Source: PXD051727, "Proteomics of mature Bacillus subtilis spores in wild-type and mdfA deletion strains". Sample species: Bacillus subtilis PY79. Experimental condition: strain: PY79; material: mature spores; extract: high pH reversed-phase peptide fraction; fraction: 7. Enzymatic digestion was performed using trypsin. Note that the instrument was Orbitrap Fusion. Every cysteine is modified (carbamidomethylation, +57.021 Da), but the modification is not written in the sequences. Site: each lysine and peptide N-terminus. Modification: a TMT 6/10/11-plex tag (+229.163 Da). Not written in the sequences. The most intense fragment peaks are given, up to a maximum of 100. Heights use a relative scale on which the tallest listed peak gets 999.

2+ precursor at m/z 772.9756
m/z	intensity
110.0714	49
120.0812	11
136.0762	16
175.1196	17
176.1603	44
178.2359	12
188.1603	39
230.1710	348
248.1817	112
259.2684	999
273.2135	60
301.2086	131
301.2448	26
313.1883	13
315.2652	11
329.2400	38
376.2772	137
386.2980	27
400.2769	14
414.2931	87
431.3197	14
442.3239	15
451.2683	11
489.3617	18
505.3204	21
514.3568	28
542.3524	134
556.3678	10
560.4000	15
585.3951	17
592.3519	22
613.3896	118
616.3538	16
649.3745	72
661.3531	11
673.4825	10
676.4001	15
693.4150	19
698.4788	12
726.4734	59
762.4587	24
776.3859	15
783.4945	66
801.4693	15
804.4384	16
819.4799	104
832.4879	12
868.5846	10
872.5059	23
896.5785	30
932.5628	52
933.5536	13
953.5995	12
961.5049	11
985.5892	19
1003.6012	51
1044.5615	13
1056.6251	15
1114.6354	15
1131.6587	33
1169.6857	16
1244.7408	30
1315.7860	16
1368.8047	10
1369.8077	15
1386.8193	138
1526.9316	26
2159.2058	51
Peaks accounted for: {"230.1710": "intact tag", "273.2135": "a1", "301.2086": "b1", "313.1883": "LQA internal", "376.2772": "y1", "386.2980": "a2", "414.2931": "b2", "505.3204": "y2", "514.3568": "a3", "542.3524": "b3", "585.3951": "a4", "592.3519": "y3", "613.3896": "b4", "649.3745": "y4", "698.4788": "a5", "726.4734": "b5", "762.4587": "y5", "783.4945": "b6", "801.4693": "y6-H2O", "819.4799": "y6", "868.5846": "a7", "896.5785": "b7", "932.5628": "y7", "953.5995": "b8", "985.5892": "y8-H2O", "1003.6012": "y8", "1114.6354": "y9-NH3", "1131.6587": "y9", "1169.6857": "b10", "1244.7408": "y10"}
Peptide: ALQALGLGSEK
Est. probability: 0.99
Modified residues: only the fixed ones; Explained intensity: 48%; Bonds covered: 10 of 10; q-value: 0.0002; Protein match: Negative regulator of genetic competence ClpC/MecB (clpC, P37571); Position in protein: 49-59; Order taken from the database: none